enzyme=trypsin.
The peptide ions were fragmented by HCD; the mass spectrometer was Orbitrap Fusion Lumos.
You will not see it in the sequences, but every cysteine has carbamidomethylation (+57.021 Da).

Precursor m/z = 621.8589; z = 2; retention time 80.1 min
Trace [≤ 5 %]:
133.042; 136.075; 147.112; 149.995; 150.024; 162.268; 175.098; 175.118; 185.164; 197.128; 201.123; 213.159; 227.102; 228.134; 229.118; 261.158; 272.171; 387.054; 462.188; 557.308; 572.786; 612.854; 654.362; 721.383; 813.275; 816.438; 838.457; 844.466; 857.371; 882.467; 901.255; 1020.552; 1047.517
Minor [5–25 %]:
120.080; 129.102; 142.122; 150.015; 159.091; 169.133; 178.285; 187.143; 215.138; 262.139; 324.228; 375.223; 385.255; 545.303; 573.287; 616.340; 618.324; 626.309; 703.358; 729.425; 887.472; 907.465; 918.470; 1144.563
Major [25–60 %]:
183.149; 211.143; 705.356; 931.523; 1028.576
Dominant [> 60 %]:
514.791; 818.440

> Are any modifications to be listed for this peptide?
Nope.

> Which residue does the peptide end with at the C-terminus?
Residue: lysine (K).

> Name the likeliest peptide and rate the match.
1) LTPLLSGWLDK [0.99]

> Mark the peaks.
514.791: y9++
818.440: y7
1028.576: y9
705.356: y6
183.149: internal PL-CO
211.143: internal PL
931.523: y8
187.143: a2
215.138: b2
618.324: y5
324.228: internal PLL
129.102: y1-H2O
375.223: y3
159.091: immonium W
262.139: y2
197.128: b2-H2O
229.118: internal LD
654.362: internal PLLSGW
201.123: internal LS
612.854: prec-H2O++
147.112: y1

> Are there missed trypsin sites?
There are none.

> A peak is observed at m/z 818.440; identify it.
At m/z 818.440: y7, corresponding to the last 7 residues (LSGWLDK), charge 1+.

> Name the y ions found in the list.
y1, y2, y3, y5, y6, y7, y8 and y9.